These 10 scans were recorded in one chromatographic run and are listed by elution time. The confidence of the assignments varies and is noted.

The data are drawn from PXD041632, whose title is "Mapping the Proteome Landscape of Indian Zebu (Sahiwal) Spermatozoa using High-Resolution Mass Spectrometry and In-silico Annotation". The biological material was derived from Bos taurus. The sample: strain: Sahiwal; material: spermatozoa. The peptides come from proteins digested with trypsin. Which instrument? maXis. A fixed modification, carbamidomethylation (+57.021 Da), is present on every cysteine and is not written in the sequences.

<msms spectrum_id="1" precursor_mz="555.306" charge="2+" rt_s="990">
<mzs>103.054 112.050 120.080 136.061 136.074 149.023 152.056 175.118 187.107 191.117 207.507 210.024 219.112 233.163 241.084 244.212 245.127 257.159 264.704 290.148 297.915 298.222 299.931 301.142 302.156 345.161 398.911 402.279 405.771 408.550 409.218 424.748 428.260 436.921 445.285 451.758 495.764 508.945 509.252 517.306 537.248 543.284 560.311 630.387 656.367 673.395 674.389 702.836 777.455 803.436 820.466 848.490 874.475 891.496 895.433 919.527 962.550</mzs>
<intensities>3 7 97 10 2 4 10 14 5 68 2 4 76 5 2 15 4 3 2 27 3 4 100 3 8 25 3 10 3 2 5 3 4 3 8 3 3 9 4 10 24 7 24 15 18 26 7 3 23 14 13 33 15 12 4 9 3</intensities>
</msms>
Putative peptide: FAAFIDK(+43.01)VR
Estimated confidence: probable, 90%
Backbone bonds with an ion: 6 of 8
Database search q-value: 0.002
Neutral mass: 1108.597 Da
Labelled peaks:
- 120.080: immonium F
- 175.118: y1
- 191.117: a2
- 219.112: b2
- 257.159: y2-NH3
- 290.148: b3
- 428.260: y3-NH3
- 445.285: y3
- 543.284: y4-NH3
- 560.311: y4
- 656.367: y5-NH3
- 673.395: y5
- 803.436: y6-NH3
- 820.466: y6
- 874.475: y7-NH3
- 891.496: y7

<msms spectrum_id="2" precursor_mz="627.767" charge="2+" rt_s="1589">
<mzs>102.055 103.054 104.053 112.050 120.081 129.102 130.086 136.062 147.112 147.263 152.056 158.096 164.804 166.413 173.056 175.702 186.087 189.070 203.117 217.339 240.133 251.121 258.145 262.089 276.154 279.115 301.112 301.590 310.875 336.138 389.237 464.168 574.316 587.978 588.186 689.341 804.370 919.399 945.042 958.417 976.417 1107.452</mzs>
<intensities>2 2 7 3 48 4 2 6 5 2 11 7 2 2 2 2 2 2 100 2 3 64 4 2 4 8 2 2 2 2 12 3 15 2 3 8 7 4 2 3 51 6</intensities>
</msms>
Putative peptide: FMGDDDGQLEK
Estimated confidence: secure, 99%
Backbone bonds with an ion: 9 of 10
Neutral mass: 1253.519 Da
Labelled peaks:
- 102.055: immonium E
- 104.053: immonium M
- 120.081: immonium F
- 129.102: y1-H2O
- 130.086: y1-NH3
- 147.112: y1
- 173.056: internal GD
- 186.087: internal GQ
- 189.070: internal MG
- 251.121: a2
- 258.145: y2-H2O
- 276.154: y2
- 279.115: b2
- 301.112: internal DGQ
- 336.138: b3
- 389.237: y3
- 574.316: y5
- 689.341: y6
- 804.370: y7
- 919.399: y8
- 976.417: y9
- 1107.452: y10

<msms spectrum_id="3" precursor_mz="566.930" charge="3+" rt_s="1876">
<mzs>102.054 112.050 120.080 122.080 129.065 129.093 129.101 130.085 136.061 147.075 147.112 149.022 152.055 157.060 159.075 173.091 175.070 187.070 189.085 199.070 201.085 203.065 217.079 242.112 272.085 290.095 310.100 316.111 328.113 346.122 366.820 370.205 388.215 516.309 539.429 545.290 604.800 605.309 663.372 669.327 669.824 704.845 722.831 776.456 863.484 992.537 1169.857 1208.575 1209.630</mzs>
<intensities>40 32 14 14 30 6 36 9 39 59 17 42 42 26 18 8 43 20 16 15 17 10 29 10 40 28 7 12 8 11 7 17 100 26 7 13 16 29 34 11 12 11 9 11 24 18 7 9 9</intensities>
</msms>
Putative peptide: SSDAESEESLFKPGSK as its M+1 isotope
Estimated confidence: secure, 99%
Backbone bonds with an ion: 11 of 15
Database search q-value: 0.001
Protein's organism: Bos taurus
Neutral mass: 1697.768 Da (M+1 peak)
Labelled peaks:
- 102.054: immonium E
- 120.080: immonium F
- 129.101: y1-H2O
- 130.085: y1-NH3
- 147.075: a2
- 147.112: y1
- 157.060: b2-H2O
- 159.075: internal DA-CO
- 173.091: internal AE-CO
- 175.070: b2
- 187.070: internal DA
- 189.085: internal ES-CO
- 199.070: internal ES-H2O
- 201.085: internal AE
- 203.065: internal SD
- 217.079: internal ES
- 242.112: internal PGS
- 272.085: b3-H2O
- 290.095: b3
- 316.111: internal DAE
- 328.113: internal ESE-H2O
- 346.122: internal ESE
- 370.205: y4-H2O
- 388.215: y4
- 516.309: y5
- 604.800: y11 2+
- 663.372: y6
- 669.327: y12 2+
- 669.824: y12 2+ isotope
- 704.845: y13 2+
- 776.456: y7
- 863.484: y8
- 992.537: y9

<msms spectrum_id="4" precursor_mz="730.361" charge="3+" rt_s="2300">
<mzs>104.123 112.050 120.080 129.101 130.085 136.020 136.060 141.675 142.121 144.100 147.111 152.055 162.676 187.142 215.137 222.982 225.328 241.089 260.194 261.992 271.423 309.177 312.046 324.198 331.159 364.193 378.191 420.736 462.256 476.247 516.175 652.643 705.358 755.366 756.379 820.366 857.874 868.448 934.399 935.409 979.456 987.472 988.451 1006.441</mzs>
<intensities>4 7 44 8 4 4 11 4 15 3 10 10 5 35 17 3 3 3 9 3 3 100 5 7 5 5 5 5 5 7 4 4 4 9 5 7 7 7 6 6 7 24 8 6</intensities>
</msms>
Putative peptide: ITPGRPSPYLTANDQDSDIK as its M+1 isotope
Estimated confidence: probable, 90%
Backbone bonds with an ion: 6 of 19
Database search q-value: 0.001
Neutral mass: 2188.061 Da (M+1 peak)
Labelled peaks:
- 129.101: y1-H2O
- 130.085: y1-NH3
- 147.111: y1
- 187.142: a2
- 215.137: b2
- 260.194: y2
- 462.256: y4
- 476.247: b9-H2O 2+
- 820.366: y7
- 934.399: y8
- 935.409: y8 isotope
- 987.472: y18 2+

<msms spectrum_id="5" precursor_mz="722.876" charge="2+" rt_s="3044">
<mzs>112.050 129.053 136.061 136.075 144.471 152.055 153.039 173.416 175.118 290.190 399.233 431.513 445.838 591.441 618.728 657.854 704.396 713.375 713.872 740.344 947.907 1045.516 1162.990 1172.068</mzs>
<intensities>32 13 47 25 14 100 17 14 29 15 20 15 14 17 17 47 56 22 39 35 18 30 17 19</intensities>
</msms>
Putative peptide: ELRPEDIPVYGR as its M+1 isotope
Estimated confidence: uncertain, 60%
Neutral mass: 1443.737 Da (M+1 peak)
Labelled peaks:
- 136.075: immonium Y
- 175.118: y1
- 399.233: b3
- 657.854: y11 2+
- 704.396: y6
- 713.375: precursor-H2O 2+
- 713.872: precursor-NH3 2+
- 740.344: b6
- 1045.516: y9

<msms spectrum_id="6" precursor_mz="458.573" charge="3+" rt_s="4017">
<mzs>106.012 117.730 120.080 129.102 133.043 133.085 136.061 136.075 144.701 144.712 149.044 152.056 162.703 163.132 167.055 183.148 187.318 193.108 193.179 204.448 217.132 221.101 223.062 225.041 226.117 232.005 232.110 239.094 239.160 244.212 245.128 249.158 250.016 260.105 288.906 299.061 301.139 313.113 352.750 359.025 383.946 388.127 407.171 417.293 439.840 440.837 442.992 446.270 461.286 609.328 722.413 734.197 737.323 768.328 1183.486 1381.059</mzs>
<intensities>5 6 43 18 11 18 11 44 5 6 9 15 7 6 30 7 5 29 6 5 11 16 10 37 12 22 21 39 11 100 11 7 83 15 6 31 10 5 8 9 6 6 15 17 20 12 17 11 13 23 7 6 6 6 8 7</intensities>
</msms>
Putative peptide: CVFPFIYGNKK as its M+1 isotope
Estimated confidence: probable, 85%
Backbone bonds with an ion: 5 of 10
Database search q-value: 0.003
Neutral mass: 1372.697 Da (M+1 peak)
Labelled peaks:
- 120.080: immonium F
- 129.102: y1-H2O
- 133.043: a1
- 136.075: immonium Y
- 232.110: a2
- 260.105: b2
- 407.171: b3
- 446.270: y4
- 609.328: y5
- 722.413: y6

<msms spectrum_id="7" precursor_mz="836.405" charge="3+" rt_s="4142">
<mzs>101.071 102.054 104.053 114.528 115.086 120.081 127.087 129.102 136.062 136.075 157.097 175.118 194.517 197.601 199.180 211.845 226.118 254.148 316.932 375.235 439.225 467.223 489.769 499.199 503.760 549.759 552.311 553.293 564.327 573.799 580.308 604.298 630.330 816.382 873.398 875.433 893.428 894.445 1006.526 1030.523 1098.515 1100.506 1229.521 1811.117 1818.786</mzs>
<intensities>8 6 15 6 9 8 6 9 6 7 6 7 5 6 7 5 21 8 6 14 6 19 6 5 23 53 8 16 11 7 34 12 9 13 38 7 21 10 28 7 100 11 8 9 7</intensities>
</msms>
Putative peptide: ITDHIPSELVATMPQGPDNDLSR as its M+1 isotope
Estimated confidence: secure, 99%
Backbone bonds with an ion: 12 of 22
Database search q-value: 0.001
Protein's organism: Bos taurus
Neutral mass: 2506.193 Da (M+1 peak)
Labelled peaks:
- 101.071: immonium Q
- 102.054: immonium E
- 104.053: immonium M
- 175.118: y1
- 226.118: internal PQ
- 375.235: y3
- 439.225: a4
- 467.223: b4
- 503.760: b9 2+
- 549.759: y10 2+
- 552.311: a5
- 553.293: b10 2+
- 580.308: b5
- 604.298: y5
- 630.330: b12-H2O 2+
- 816.382: y7
- 873.398: y8
- 875.433: b8-H2O
- 893.428: b8
- 894.445: b17 2+
- 1006.526: b9
- 1098.515: y10

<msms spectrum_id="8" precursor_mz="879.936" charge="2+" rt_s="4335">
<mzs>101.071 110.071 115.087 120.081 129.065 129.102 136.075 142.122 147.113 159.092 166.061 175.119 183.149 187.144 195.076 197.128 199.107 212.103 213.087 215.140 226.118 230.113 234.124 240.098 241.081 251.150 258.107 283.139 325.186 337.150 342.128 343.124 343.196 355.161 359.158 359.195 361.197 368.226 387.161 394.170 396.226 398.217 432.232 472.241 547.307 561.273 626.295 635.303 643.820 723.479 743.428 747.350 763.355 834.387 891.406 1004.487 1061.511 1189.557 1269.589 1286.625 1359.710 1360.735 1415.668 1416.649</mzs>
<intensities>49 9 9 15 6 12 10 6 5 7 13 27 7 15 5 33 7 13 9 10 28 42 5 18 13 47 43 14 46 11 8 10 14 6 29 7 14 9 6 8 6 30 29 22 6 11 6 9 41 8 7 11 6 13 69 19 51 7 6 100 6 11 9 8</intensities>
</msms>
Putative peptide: ITQEPQGLGSWEAWR as its M+1 isotope
Estimated confidence: secure, 99%
Backbone bonds with an ion: 13 of 14
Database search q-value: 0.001
Protein's organism: Bos taurus
Neutral mass: 1757.857 Da (M+1 peak)
Labelled peaks:
- 101.071: immonium Q
- 159.092: immonium W
- 175.119: y1
- 187.144: a2
- 197.128: b2-H2O
- 212.103: internal TQ-H2O
- 215.140: b2
- 226.118: internal PQ
- 230.113: internal TQ
- 240.098: internal QE-H2O
- 258.107: internal QE
- 283.139: internal PQG
- 325.186: b3-H2O
- 337.150: internal QEP-H2O
- 343.196: b3
- 355.161: internal QEP
- 359.158: internal TQE
- 361.197: y2
- 396.226: internal PQGL
- 432.232: y3
- 472.241: b4
- 561.273: y4
- 635.303: y11-NH3 2+
- 643.820: y11 2+
- 747.350: y5
- 763.355: y13-H2O 2+
- 834.387: y6
- 891.406: y7
- 1004.487: y8
- 1061.511: y9
- 1189.557: y10
- 1269.589: y11-NH3
- 1286.625: y11
- 1415.668: y12

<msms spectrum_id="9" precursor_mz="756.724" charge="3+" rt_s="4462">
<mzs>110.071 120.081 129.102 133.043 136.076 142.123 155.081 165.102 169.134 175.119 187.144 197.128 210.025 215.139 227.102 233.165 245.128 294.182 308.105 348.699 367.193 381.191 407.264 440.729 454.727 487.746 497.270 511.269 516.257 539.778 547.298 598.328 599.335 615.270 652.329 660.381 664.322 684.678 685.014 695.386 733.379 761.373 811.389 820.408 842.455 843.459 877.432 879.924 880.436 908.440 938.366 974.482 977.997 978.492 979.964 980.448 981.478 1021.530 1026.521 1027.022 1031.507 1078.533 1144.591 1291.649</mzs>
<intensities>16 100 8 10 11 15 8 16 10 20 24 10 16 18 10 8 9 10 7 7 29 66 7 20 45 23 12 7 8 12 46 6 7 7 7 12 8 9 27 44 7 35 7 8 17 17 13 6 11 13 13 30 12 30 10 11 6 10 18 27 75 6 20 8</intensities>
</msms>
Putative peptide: ITPPVICGHFIGPGCLPQFR as its M+2 isotope
Estimated confidence: secure, 99%
Backbone bonds with an ion: 12 of 19
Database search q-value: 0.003
Neutral mass: 2267.150 Da (M+2 peak)
Labelled peaks:
- 110.071: immonium H
- 120.081: immonium F
- 133.043: immonium C(cam)
- 155.081: internal GP
- 175.119: y1
- 187.144: a2
- 197.128: b2-H2O
- 215.139: b2
- 294.182: b3-H2O
- 407.264: internal PPVI
- 487.746: y8 2+
- 516.257: y9 2+
- 547.298: y4
- 652.329: y17 3+
- 660.381: y5
- 664.322: internal PVICGH
- 684.678: y18 3+
- 685.014: y18 3+ isotope
- 820.408: y6
- 877.432: y7
- 879.924: y15 2+
- 974.482: y8
- 977.997: y17 2+
- 978.492: y17 2+ isotope
- 1026.521: y18 2+
- 1027.022: y18 2+ isotope
- 1031.507: y9
- 1144.591: y10
- 1291.649: y11

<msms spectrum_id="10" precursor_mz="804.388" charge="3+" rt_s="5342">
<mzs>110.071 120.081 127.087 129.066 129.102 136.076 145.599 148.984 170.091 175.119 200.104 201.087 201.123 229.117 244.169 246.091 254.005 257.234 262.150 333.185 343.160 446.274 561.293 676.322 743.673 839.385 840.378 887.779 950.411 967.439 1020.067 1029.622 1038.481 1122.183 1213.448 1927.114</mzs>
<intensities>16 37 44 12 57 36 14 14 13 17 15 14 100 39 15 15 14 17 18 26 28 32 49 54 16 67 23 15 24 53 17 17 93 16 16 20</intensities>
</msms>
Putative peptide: DLNM(+15.99)DNIVAEIKAQYDDIASR as its M+1 isotope
Estimated confidence: probable, 90%
Close rivals: DLNM(+15.99)DN(+0.98)IVAEIKAQYDDIASR - outside chance, 5%
Deamidation and a 13C precursor both add about 1 Da.
Backbone bonds with an ion: 11 of 20
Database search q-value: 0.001
Protein's organism: Bos taurus
Neutral mass: 2410.142 Da (M+1 peak)
Labelled peaks under the best match:
- 136.076: immonium Y
- 175.119: y1
- 200.104: internal AQ
- 201.087: internal AE
- 201.123: a2
- 229.117: b2
- 262.150: y2
- 333.185: y3
- 343.160: b3
- 446.274: y4
- 561.293: y5
- 676.322: y6
- 839.385: y7
- 950.411: y8-NH3
- 967.439: y8
- 1038.481: y9